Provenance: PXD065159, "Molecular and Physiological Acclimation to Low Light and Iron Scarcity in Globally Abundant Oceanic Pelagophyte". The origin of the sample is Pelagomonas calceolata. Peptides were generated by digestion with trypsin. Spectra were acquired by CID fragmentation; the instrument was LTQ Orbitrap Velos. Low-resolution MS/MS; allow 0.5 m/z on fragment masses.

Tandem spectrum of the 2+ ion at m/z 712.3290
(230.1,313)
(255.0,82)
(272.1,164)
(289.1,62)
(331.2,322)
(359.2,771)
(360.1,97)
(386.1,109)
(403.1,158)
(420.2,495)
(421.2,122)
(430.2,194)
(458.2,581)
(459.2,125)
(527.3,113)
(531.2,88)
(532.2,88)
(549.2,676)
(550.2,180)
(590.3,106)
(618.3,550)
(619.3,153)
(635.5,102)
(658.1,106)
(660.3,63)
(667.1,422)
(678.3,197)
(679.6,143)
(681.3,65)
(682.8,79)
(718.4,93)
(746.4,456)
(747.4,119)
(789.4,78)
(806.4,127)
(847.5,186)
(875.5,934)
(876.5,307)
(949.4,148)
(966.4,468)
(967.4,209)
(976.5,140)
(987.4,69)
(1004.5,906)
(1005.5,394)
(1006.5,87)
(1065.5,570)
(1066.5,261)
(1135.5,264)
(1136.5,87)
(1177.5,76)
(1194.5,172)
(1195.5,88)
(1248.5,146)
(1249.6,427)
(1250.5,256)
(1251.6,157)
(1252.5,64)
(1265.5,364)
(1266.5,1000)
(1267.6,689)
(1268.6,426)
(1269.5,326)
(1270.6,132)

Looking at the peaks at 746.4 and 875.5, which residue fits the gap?
They sit 129.1 apart, and that matches glutamate (E) (residue mass 129.0).

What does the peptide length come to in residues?
Peptide length = 9 residues.

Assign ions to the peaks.
272.1: y2-NH3; 289.1: y2; 331.2: a1; 359.2: b1; 360.1: b1 isotope; 420.2: y3; 421.2: y3 isotope; 430.2: a2; 458.2: b2; 459.2: b2 isotope; 531.2: y4-H2O; 532.2: y4-NH3; 549.2: y4; 550.2: y4 isotope; 590.3: a3; 618.3: b3; 619.3: b3 isotope; 660.3: y5-H2O; 678.3: y5; 718.4: a4; 746.4: b4; 747.4: b4 isotope; 789.4: y6-NH3; 806.4: y6; 875.5: b5; 876.5: b5 isotope; 949.4: y7-NH3; 966.4: y7; 967.4: y7 isotope; 976.5: a6; 987.4: b6-NH3; 1004.5: b6; 1005.5: b6 isotope; 1065.5: y8; 1066.5: y8 isotope; 1135.5: b7; 1136.5: b7 isotope; 1249.6: b8; 1250.5: b8 isotope

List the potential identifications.
1. (+229.16)-EVC(+57.02)QEEMNR (very high)